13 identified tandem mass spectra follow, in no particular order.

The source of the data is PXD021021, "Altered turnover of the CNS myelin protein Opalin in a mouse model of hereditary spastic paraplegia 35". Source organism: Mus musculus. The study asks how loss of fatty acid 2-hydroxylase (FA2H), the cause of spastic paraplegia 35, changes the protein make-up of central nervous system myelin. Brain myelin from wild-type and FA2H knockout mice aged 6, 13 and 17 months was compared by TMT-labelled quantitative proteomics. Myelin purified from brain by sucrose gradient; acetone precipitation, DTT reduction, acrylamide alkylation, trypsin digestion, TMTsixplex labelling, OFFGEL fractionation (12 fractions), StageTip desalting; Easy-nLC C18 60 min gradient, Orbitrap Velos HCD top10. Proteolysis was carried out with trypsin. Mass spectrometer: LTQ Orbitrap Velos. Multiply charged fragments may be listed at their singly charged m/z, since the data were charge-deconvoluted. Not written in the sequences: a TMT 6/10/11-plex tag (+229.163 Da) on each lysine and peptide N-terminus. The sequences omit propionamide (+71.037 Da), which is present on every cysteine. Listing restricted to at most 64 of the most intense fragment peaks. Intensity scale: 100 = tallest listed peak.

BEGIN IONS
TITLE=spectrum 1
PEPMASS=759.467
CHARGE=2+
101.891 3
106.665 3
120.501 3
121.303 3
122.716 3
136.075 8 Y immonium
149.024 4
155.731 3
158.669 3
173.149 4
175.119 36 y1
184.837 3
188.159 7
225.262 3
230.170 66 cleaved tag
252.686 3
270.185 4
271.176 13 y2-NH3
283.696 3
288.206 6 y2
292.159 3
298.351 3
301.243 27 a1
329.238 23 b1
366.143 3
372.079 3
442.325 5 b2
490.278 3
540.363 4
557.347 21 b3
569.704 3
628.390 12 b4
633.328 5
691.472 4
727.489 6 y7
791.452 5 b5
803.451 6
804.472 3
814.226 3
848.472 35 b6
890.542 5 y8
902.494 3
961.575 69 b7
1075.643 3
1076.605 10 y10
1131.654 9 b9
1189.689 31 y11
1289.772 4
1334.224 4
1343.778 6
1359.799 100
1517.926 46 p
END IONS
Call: VLDAYGLLGVLR
Probability correct: 0.99
Intensity explained: 67%; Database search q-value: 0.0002; Observed mass: 1516.919 Da

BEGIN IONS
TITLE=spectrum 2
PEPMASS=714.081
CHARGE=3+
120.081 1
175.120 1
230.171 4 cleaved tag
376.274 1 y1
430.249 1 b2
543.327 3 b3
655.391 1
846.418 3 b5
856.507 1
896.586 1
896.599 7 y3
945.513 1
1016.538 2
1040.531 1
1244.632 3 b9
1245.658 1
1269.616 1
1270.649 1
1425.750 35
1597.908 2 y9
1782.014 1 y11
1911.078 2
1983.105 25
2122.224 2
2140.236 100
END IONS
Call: EAICEVALDYKK
Probability correct: 0.90
Intensity explained: 12%; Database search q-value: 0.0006; Observed mass: 2139.221 Da

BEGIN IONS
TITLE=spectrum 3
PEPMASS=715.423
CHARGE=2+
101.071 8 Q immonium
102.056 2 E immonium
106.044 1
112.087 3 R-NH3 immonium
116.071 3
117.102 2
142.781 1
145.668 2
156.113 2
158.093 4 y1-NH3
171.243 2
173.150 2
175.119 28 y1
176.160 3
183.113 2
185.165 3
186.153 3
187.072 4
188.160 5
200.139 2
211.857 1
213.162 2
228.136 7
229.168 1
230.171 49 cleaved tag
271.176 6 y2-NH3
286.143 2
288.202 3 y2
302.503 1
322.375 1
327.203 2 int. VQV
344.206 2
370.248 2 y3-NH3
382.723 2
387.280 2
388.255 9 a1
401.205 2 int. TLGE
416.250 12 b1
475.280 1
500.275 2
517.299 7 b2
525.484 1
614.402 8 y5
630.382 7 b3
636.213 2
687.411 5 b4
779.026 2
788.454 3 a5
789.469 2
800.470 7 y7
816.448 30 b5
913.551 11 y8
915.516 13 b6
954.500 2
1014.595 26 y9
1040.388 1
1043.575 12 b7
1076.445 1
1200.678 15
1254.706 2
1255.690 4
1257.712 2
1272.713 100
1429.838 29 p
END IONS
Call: WTLGEVQVLR
Probability correct: 0.99
Intensity explained: 59%; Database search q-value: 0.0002; Observed mass: 1428.831 Da

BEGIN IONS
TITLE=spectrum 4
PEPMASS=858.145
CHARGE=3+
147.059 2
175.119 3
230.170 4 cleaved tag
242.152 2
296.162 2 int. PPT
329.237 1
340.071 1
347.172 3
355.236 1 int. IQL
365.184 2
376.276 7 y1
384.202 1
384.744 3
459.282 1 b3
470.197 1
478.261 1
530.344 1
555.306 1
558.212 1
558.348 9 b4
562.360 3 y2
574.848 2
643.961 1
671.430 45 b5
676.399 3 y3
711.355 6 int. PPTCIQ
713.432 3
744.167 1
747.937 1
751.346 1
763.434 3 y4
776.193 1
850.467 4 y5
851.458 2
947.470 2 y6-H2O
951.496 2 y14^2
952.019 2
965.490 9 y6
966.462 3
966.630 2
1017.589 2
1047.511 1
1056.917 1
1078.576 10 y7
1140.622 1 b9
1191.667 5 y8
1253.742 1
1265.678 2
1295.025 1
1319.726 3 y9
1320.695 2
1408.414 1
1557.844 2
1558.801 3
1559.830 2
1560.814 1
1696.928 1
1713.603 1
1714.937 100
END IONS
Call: ASAVLPPTCIQLLDSSNWK
Probability correct: 0.99
Intensity explained: 42%; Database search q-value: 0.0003; Observed mass: 2571.413 Da

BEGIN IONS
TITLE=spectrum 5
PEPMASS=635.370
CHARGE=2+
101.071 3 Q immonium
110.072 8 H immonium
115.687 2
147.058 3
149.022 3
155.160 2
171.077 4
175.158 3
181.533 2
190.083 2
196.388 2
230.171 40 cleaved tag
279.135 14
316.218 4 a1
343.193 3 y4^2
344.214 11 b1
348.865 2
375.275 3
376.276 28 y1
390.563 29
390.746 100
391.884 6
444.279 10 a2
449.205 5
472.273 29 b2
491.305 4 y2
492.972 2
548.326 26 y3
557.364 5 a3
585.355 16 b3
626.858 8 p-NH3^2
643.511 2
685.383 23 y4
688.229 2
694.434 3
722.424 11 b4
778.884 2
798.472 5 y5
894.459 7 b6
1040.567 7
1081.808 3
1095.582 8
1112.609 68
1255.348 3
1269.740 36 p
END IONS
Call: NQLHGDK
Probability correct: 0.99
Intensity explained: 49%; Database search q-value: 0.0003; Observed mass: 1268.725 Da

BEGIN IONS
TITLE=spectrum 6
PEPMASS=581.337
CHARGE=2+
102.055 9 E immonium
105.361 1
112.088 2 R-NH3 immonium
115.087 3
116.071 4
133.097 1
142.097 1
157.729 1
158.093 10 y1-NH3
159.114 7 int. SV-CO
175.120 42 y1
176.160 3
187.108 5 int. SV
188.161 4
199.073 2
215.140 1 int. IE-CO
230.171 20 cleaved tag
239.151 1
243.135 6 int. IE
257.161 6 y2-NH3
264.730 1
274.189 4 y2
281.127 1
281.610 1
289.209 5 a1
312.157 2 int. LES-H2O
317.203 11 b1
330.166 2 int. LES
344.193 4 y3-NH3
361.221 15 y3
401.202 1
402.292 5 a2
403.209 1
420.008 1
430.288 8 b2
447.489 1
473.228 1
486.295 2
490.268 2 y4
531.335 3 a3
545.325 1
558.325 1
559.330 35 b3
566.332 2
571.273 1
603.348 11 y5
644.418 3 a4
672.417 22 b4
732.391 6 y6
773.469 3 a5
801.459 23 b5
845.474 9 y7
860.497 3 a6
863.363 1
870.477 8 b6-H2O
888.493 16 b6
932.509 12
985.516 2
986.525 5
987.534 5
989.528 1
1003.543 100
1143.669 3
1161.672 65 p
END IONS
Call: SIELESVR
Probability correct: 0.99
Intensity explained: 69%; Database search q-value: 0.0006; Observed mass: 1160.659 Da

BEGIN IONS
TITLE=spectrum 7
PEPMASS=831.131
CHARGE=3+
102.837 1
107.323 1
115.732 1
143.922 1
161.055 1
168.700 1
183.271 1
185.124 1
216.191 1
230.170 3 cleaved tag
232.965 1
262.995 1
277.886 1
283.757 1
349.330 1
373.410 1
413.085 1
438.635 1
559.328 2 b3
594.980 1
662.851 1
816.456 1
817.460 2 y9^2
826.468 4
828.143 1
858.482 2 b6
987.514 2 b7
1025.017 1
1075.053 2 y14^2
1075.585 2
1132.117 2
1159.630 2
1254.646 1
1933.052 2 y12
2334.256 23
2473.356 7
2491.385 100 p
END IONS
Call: LTDVAEECQNNQLKK
Probability correct: 0.90
Intensity explained: 63%; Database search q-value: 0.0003; Observed mass: 2490.371 Da

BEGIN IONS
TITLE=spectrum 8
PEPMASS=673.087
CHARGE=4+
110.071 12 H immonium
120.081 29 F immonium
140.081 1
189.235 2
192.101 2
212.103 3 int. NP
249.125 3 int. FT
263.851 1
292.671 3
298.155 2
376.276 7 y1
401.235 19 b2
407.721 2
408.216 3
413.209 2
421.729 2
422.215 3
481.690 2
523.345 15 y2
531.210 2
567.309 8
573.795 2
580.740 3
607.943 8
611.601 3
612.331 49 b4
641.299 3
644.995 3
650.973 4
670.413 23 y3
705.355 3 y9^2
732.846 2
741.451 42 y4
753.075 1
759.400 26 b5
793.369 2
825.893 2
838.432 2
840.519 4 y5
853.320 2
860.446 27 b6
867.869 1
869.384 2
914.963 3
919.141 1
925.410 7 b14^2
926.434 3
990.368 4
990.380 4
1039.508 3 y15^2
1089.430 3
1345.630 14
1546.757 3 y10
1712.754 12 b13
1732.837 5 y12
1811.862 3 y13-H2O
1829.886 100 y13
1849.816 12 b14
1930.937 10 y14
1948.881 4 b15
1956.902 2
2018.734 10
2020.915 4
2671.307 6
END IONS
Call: GNPNFTPGEHCEEHVAFFK
Probability correct: 0.99
Intensity explained: 76%; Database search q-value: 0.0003; Observed mass: 2688.319 Da

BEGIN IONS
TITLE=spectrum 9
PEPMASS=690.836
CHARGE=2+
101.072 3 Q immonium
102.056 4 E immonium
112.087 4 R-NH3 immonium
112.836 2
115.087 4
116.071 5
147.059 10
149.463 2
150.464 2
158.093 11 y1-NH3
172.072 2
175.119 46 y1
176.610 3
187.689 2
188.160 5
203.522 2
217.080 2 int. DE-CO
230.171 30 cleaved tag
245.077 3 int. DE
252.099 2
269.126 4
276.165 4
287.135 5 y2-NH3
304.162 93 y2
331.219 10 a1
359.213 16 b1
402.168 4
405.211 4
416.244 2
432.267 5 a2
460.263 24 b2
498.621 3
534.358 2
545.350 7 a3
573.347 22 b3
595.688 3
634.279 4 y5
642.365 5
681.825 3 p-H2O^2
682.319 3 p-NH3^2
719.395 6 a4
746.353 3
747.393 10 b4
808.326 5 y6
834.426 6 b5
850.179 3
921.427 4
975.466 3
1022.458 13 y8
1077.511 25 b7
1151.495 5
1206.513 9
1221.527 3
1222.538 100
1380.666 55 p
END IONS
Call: ETICSQDER
Probability correct: 0.99
Intensity explained: 67%; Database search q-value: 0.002; Observed mass: 1379.657 Da

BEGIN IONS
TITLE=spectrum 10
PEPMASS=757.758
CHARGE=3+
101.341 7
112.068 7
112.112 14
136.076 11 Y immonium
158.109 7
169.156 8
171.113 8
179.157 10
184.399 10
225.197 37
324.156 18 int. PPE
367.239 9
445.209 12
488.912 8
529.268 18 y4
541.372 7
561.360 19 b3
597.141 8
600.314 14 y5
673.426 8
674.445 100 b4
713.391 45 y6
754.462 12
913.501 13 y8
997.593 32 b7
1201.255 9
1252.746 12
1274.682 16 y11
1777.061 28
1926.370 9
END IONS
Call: LAFLPPEPTYTVLAPEQR
Probability correct: 0.90
Intensity explained: 56%; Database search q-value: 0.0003; Observed mass: 2270.252 Da

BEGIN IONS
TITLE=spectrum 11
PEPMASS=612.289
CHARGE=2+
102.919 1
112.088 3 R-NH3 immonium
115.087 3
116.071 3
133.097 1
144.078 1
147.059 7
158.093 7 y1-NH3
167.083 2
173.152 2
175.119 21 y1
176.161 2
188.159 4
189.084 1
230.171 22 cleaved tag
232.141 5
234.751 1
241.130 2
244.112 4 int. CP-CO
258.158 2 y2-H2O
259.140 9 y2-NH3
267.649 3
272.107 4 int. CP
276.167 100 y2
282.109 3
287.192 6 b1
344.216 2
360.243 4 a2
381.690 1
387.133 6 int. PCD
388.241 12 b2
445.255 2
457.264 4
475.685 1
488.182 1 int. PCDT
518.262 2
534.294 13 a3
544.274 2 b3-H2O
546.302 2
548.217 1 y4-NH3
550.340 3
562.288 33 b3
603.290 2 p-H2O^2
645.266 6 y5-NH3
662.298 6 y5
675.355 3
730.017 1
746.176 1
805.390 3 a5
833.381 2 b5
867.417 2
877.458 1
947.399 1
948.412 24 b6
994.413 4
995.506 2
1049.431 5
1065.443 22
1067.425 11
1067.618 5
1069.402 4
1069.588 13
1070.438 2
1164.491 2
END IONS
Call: GTCPCDTR
Probability correct: 0.95
Intensity explained: 68%; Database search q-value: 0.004; Observed mass: 1222.563 Da

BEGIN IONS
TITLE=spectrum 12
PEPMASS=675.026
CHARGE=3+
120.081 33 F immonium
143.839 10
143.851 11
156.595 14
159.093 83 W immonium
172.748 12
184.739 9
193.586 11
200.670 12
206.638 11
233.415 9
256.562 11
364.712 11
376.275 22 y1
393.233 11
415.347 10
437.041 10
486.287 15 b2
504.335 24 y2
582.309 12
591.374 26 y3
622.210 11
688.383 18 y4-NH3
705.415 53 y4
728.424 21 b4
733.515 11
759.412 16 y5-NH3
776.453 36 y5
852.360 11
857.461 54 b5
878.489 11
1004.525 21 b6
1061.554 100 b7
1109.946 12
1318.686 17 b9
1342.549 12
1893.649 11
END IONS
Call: QQLEEFGWANSQK
Probability correct: 0.99
Intensity explained: 69%; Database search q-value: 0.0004; Observed mass: 2022.056 Da

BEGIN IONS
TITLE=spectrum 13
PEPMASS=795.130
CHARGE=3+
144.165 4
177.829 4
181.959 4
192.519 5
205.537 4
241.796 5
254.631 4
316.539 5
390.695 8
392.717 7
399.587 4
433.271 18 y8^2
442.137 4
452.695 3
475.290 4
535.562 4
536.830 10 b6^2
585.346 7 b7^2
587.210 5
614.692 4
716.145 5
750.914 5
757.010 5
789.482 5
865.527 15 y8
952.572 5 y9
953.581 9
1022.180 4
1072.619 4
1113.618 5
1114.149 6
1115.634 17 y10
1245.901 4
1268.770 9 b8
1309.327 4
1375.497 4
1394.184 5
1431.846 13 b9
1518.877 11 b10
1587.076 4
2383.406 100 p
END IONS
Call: KLEEGGPVYSPPAQVVVR
Probability correct: 0.90
Intensity explained: 59%; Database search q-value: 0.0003; Observed mass: 2382.368 Da